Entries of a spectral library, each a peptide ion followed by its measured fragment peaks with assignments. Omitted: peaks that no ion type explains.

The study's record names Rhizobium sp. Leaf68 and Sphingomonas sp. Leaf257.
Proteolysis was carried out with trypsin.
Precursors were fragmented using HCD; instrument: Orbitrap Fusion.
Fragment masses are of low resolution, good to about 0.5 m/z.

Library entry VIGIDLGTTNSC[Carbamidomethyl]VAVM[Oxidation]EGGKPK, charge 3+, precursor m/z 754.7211
185.17 100 a2
213.13 38 b2
226.19 15 y2-H2O
244.18 39 y2
270.13 43 b3
498.40 19 b5
615.31 16 y6
696.78 17 y13++
762.43 14 y7
798.05 29 y15++
826.57 47 y16++
861.50 13 y8
882.99 25 y17++
932.54 22 y9
940.67 51 y18++
1025.68 48 y20++
Confidence: firm

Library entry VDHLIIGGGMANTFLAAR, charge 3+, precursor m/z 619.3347
120.04 29 immonium F
159.05 34 y3++
175.17 27 y1
246.16 24 y2
317.20 56 y3
352.12 43 b3
430.29 73 y4
431.26 12 y4 iso1
432.00 11 b9++
437.24 11 a4
465.22 46 b4
577.36 100 y5
678.44 57 y6
679.41 16 y6 iso1
691.45 31 b6
692.44 14 b6 iso1
774.44 21 y7-H2O
792.41 73 y7
793.38 36 y7 iso1
845.47 12 y8-H2O
862.49 70 b9
993.52 16 b10
Confidence: firm

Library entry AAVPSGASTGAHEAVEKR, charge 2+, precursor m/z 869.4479
143.15 3 b2
175.10 6 y1
303.24 8 y2
432.32 4 y3
465.15 2 b6-H2O
531.33 3 y4
554.34 2 b7
602.32 2 y5
739.94 8 y15-H2O++
749.06 100 y15++
798.39 10 y16++
996.51 3 y9
1097.57 3 y10
Confidence: firm